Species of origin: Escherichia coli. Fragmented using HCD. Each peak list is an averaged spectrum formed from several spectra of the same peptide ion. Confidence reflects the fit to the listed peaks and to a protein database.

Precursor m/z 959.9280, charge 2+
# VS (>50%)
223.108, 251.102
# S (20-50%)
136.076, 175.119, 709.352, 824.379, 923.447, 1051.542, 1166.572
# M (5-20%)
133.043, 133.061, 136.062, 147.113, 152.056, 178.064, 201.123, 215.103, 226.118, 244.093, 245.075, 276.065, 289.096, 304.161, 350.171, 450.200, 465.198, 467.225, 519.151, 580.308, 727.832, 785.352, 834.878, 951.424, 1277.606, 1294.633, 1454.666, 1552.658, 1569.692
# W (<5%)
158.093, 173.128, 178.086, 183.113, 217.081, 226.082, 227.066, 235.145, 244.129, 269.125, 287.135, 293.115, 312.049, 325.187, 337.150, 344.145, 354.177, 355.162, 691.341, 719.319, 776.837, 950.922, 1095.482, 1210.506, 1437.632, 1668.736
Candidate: SYVDC[Carbamidomethyl]QDKVDELYER (99%)
Modified residues: carbamidomethylation on C5; Monoisotopic mass: 1917.8415 Da; Explained intensity: 87%; Bond coverage: 13 of 14
Ion assignments:
immonium C(cam): 133.043
immonium Y: 136.076
y1-NH3: 158.093
y1: 175.119
int. VD: 215.103
int. DE-CO: 217.081
a2: 223.108
int. DE-H2O: 227.066
int. QD: 244.093
int. DK: 244.129
int. DE: 245.075
b2: 251.102
int. DC[Carbamidomethyl]: 276.065
y2-NH3: 287.135
int. C[Carbamidomethyl]Q: 289.096
int. YE: 293.115
y2: 304.161
int. VDE: 344.145
b3: 350.171
y3-NH3: 450.200
b4: 465.198
y3: 467.225
int. DC[Carbamidomethyl]QD: 519.151
y4: 580.308
y5-H2O: 691.341
y5: 709.352
y11-NH3++: 719.319
y11++: 727.832
y12-NH3++: 776.837
y12++: 785.352
y6: 824.379
y13++: 834.878
y7: 923.447
precursor-H2O++: 950.922
precursor-NH3++: 951.424
y8: 1051.542
b9: 1095.482
y9: 1166.572
b10: 1210.506
y10-NH3: 1277.606
y10: 1294.633
y11-NH3: 1437.632
y11: 1454.666
y12-NH3: 1552.658
y12: 1569.692